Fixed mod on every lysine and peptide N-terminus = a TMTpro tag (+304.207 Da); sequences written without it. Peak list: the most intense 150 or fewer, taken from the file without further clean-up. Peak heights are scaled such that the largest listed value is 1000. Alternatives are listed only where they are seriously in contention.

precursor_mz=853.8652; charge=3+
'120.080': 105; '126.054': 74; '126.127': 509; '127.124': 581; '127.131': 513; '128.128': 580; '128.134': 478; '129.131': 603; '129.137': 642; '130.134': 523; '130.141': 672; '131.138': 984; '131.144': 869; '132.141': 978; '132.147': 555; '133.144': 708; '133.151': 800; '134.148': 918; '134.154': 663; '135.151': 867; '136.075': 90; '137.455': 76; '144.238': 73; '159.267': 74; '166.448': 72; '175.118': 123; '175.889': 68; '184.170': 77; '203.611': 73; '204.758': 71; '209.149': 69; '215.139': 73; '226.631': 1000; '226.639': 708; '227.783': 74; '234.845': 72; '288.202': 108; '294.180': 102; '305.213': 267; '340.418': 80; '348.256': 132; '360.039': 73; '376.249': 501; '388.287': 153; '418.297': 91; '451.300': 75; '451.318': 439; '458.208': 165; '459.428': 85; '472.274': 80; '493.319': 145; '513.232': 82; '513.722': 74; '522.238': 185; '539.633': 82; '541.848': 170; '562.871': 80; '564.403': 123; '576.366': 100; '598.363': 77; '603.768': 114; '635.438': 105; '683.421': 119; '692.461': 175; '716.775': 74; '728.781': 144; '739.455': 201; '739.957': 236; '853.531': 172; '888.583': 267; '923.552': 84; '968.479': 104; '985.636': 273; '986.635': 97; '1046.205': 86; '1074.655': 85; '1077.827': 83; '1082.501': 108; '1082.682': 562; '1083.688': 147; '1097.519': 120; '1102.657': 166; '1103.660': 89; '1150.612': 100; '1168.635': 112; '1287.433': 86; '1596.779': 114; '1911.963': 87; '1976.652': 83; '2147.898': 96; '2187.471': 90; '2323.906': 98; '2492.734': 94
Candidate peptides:
* APPVFTQKPPPVGALK, secure
Modifications: only the fixed ones | Molecular formula: C103[13C]21H202N22[15N]6O28 | Cleavages seen: 8 of 15 | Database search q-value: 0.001 | Taxon: Mus musculus | Residues the ladder does not order: P2-K8, P11-V12
Explained peaks: 451.318 -> y1 | 564.403 -> y2 | 635.438 -> y3 | 692.461 -> y4 | 888.583 -> y6 | 985.636 -> y7 | 493.319 -> y7 2+ | 1082.682 -> y8 | 541.848 -> y8 2+ | 728.781 -> y15 3+ | 376.249 -> b1 | 739.455 -> b8 2+ | 348.256 -> a1 | 294.180 -> PPV internal | 120.080 -> immonium F | 305.213 -> tag ion | 126.127 -> tag reporter | 127.124 -> tag reporter | 127.131 -> tag reporter | 128.128 -> tag reporter | 128.134 -> tag reporter | 129.131 -> tag reporter | 129.137 -> tag reporter | 130.134 -> tag reporter | 130.141 -> tag reporter | 131.138 -> tag reporter | 131.144 -> tag reporter | 132.141 -> tag reporter | 132.147 -> tag reporter | 133.144 -> tag reporter | 133.151 -> tag reporter | 134.148 -> tag reporter | 134.154 -> tag reporter | 135.151 -> tag reporter | 739.957 -> b8 2+ isotope | 986.635 -> y7 isotope | 1083.688 -> y8 isotope

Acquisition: The specimen is from Mus musculus. Conditions of this sample: run type: fraction series; material: soleus muscle; fraction: 42. Cleaved with trypsin. Recorded with HCD fragmentation (instrument: Orbitrap Exploris 480).